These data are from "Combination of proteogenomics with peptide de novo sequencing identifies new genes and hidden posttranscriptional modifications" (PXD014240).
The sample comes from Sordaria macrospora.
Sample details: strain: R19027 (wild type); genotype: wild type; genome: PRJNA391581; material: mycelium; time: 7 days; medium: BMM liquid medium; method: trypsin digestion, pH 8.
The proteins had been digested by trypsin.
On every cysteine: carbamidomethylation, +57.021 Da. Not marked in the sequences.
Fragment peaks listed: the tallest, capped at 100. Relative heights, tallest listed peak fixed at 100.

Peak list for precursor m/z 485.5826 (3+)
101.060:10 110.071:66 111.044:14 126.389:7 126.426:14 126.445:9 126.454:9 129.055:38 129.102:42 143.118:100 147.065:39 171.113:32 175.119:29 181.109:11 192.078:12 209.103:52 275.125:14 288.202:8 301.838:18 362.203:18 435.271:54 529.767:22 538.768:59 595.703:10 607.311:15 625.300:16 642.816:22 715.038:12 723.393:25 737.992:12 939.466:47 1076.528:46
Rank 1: AVAHHTDCKFIR
Probability: 0.99
Runners-up: none close
Chemical formula: C63H99N21O17S; Calculated monoisotopic mass: 1453.7249 Da; Mass error: +0.8 ppm; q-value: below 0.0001; Protein: 26S proteasome regulatory subunit 8 homolog (SMACR_04125, A0A8S8ZHT0); Species: Sordaria macrospora; Observed mass: 1453.726 Da; Order taken from the database: A1-V2, A3-H4, T6-D7, C8-K9
Fragment assignments: H immonium = 110.071, a2 = 143.118, b2 = 171.113, y1 = 175.119, AH-CO internal = 181.109, AH internal = 209.103, HH internal = 275.125, y2 = 288.202, y5²⁺ = 362.203, y3 = 435.271, y8-H2O²⁺ = 529.767, y8²⁺ = 538.768, y10²⁺ = 642.816, y5 = 723.393, y7 = 939.466, y8 = 1076.528